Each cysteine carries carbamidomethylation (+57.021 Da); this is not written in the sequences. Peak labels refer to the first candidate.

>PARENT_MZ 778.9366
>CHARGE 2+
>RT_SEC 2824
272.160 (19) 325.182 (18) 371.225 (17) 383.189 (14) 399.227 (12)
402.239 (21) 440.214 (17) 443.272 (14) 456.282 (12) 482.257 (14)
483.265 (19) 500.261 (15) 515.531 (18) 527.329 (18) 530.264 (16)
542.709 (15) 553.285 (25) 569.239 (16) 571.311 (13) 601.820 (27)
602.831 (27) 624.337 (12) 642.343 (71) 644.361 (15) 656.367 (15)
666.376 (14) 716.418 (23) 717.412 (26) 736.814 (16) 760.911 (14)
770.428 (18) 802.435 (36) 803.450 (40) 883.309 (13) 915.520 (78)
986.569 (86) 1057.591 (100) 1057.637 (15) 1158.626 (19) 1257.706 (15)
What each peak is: y3 (402.24), y7 (802.44), y8 (915.52), y9 (986.57), y10 (1057.59), y11 (1158.63), y12 (1257.71), b4 (399.23), b5 (500.26), b6 (571.31), b7 (642.34), y13-NH3^2+ (656.37), b5-H2O (482.26), b6-H2O (553.29), b7-H2O (624.34), a3 (272.16), a4 (371.23), precursor-NH3^2+ (770.43)
Sequence: LDAVTAAISDVVVQR
Match probability: 0.99
Modifications: none; Bond coverage: 7 of 14; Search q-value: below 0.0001; Protein: Thymidylate kinase (tmk, Q9RQJ9); Residues: 191-205; Protein's organism: Caulobacter vibrioides; Observed mass: 1555.859 Da

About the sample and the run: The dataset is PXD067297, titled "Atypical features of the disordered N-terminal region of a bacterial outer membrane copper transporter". Source species: Caulobacter vibrioides NA1000. Sample conditions: strain: NA1000; medium: PYE. Digest: trypsin. Acquired on timsTOF Pro.